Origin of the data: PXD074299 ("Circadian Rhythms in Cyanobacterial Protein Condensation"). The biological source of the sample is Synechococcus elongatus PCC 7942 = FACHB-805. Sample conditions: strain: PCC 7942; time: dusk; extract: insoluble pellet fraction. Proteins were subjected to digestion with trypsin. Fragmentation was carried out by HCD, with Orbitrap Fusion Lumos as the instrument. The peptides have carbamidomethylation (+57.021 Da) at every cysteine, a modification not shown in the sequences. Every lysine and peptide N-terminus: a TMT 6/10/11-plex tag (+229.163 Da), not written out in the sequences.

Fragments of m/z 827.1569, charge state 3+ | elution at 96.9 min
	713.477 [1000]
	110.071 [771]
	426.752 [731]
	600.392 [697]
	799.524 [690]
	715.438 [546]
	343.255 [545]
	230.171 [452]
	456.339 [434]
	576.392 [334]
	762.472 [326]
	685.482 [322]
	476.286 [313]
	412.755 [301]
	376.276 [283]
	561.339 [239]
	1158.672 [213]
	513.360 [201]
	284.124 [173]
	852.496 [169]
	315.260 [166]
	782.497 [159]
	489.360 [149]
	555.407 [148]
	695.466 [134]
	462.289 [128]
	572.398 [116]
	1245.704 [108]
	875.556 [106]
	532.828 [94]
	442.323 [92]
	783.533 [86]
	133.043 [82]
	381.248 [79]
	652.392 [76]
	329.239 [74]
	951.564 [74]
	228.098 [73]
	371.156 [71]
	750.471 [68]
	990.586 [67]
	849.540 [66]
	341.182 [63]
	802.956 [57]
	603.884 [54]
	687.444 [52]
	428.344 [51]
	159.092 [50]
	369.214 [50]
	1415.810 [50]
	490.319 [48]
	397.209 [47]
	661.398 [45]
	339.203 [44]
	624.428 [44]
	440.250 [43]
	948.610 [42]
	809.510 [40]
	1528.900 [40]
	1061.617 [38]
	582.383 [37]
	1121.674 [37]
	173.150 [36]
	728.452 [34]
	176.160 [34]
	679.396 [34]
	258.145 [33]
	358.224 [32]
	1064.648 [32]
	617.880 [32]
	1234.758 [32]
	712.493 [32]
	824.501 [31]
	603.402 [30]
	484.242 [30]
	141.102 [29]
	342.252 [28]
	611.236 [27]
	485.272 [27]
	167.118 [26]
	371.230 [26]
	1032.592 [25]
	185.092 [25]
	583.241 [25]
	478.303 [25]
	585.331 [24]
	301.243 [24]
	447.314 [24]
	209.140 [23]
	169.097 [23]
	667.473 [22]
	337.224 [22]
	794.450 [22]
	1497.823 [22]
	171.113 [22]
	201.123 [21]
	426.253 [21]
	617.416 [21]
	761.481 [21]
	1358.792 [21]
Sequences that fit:
1) VILCHVLGLSPADIWSIK (near certain)
PTMs: only the fixed ones
Elemental formula: C110[13C]8H193N25[15N]2O28S
Mass error: +2.0 ppm
Intensity explained: 50%
Bond coverage: 17 of 17
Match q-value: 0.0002
Observed mass: 2478.449 Da
Stretches of unproven order: none
Labelled peaks: [(110.071, "imm(H)"), (133.043, "imm(C(cam))"), (141.102, "internal PA-28"), (159.092, "imm(W)"), (169.097, "internal PA"), (171.113, "internal LG"), (185.092, "internal SP"), (201.123, "internal LS"), (230.171, "cleaved tag"), (258.145, "internal GLS"), (284.124, "internal PAD"), (301.243, "a1"), (329.239, "b1"), (369.214, "internal LSPA"), (371.156, "internal SPAD"), (371.230, "internal LGLS"), (376.276, "y1"), (397.209, "internal PADI"), (426.752, "b5^2"), (442.323, "b2"), (476.286, "b6^2"), (489.360, "y2"), (532.828, "b7^2"), (555.407, "b3"), (561.339, "b8^2"), (576.392, "y3"), (617.880, "b9^2"), (652.392, "b10-18^2"), (661.398, "b10^2"), (687.444, "a4"), (715.438, "b4"), (762.472, "y4"), (802.956, "b13^2"), (824.501, "a5"), (852.496, "b5"), (875.556, "y5"), (951.564, "b6"), (990.586, "y6"), (1061.617, "y7"), (1064.648, "b7"), (1121.674, "b8"), (1158.672, "y8"), (1234.758, "b9"), (1245.704, "y9"), (1358.792, "y10"), (1415.810, "y11"), (1528.900, "y12")]